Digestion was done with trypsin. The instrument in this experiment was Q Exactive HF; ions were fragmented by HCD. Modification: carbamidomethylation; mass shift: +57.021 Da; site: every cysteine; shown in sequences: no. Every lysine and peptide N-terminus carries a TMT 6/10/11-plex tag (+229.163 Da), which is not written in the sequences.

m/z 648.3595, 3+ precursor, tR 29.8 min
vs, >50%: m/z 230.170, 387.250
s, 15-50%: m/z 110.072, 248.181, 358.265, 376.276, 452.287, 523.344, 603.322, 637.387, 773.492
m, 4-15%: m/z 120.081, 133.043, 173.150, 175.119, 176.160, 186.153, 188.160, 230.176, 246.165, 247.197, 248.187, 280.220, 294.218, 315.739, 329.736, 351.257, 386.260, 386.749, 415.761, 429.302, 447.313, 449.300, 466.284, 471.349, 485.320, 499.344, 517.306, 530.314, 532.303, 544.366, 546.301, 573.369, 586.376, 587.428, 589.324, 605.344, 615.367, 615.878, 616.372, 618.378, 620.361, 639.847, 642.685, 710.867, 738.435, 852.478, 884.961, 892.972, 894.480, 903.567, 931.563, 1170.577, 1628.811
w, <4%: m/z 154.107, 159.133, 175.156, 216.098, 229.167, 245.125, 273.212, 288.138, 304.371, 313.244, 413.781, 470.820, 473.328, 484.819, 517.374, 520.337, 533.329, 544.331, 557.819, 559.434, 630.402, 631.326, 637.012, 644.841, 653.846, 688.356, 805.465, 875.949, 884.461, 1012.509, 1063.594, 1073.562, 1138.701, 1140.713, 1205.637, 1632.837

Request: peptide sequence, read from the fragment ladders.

The precursor's neutral mass is 1942.057 Da, given m/z 648.3595 and charge 3+.

The y series goes from the C-terminus, and its starting value is water plus a proton (19.018):
y1 376.276: +357.258 = K(+229.16)
y2 523.344: +147.068 = F
y3 637.387: +114.043 = N
y4 738.435: +101.048 = T
y5 852.478: +114.043 = N
y6 1012.509: +160.031 = C(+57.02)
y8 1170.577: +158.068 = possibly A + S, or G + T (order not shown)
The whole peptide (MH+) lies 772.49 above the last y ion, matching possibly K(+229.16) + W, after taking off the terminal +229.16 (order not shown)

Reading from the N-terminal end, the b series starts at a proton (1.007):
b1 587.428: +586.421 = K(+229.16) with the terminal +229.16
b ion 773.492: +186.064 = possibly W, or A + D, or E + G (order not shown)
b ion 931.563: +158.071 = possibly A + S, or G + T (order not shown)
b ion 1205.637: +274.074 = possibly C(+57.02) + N (order not shown)

Partial sequence: K{186.064}{158.071}CNTNFK.

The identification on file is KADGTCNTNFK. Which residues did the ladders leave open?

Gap 186.064 -> AD (186.064)
Gap 158.071 -> GT (158.069)
The peptide's calculated mass is 1942.055 Da.

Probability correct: 0.99
Marked peaks: whole tag at 230.170, b3^2 at 387.250, y1 at 376.276, y1-18 at 358.265, y2 at 523.344, y3 at 637.387, b3 at 773.492, b7^2 at 603.322, b1 at 587.428, y4 at 738.435, precursor-17^3 at 642.685, y8 at 1170.577, b1^2 at 294.218, b9^2 at 710.867, b5^2 at 466.284, b6^2 at 546.301, b2^2 at 329.736, y5 at 852.478, a5 at 903.567, immonium F at 120.081, y3-17 at 620.361, b5 at 931.563, immonium C(cam) at 133.043, b4^2 at 415.761, b8^2 at 653.846, y6 at 1012.509, b8-18^2 at 644.841, b7 at 1205.637, a1 at 559.434